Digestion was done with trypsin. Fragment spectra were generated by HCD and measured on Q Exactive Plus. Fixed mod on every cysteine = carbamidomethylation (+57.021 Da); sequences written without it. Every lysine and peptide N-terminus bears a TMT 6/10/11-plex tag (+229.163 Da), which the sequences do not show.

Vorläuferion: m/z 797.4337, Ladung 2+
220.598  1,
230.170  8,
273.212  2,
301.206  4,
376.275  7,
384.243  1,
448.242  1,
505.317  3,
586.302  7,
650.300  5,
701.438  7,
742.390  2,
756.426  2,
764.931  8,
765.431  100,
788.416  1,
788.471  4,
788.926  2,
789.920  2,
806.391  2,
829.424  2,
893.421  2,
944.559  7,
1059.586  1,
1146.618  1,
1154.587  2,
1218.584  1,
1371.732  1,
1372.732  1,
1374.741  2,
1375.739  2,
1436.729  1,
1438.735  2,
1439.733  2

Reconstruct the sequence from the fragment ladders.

The 2+ precursor at m/z 797.4337 corresponds to a neutral mass of 1592.853 Da.

y series | from C-terminus | start H2O + H+ (19.018):
y1 376.275: +357.257 = K(+229.16)
y2 505.317: +129.042 = E
y4 701.438: +196.121 = possibly P + V
y5 788.471: +87.033 = S
y(n) 944.559: +156.088 = possibly R, or G + V
y(n) 1059.586: +115.027 = D
y(n) 1146.618: +87.032 = S
Subtracting the last y ion from MH+: 447.24 = possibly A + M(+15.99), or M + S, after taking off the terminal +229.16

b ions, from the N-terminus, starting at a proton (1.007):
b1 301.206: +300.199 = A with the terminal +229.16
b2 448.242: +147.036 = M(+15.99)
b4 650.300: +202.058 = possibly A + M, or D + S
b(n) 806.391: +156.091 = possibly R, or G + V
b(n) 893.421: +87.030 = S
b(n) 1218.584: +325.163 = a gap, left open
Gap between the last b ion and the whole peptide (MH+, less water): 357.27 = K(+229.16)

That gives AM[Oxidation]SD[156.091]S[196.121]EK; these steps do not settle the rest.

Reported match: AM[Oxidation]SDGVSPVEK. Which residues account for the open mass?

GV accounts for the 156.091 gap (calc. 156.090).
PV accounts for the 196.121 gap (calc. 196.121).
The whole peptide comes to 1592.849 Da, against 1592.853 measured.

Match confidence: near certain, 99%
Peak assignments: [(230.17, "whole tag"), (273.21, "a1"), (301.21, "b1"), (376.28, "y1"), (384.24, "b2-CH4SO"), (448.24, "b2"), (505.32, "y2"), (586.30, "b4-CH4SO"), (650.30, "b4"), (701.44, "y4"), (742.39, "b6-CH4SO"), (765.43, "prec-CH4SO(2+)"), (788.47, "y5"), (806.39, "b6"), (829.42, "b7-CH4SO"), (893.42, "b7"), (944.56, "y7"), (1059.59, "y8"), (1146.62, "y9"), (1154.59, "b10-CH4SO"), (1218.58, "b10")]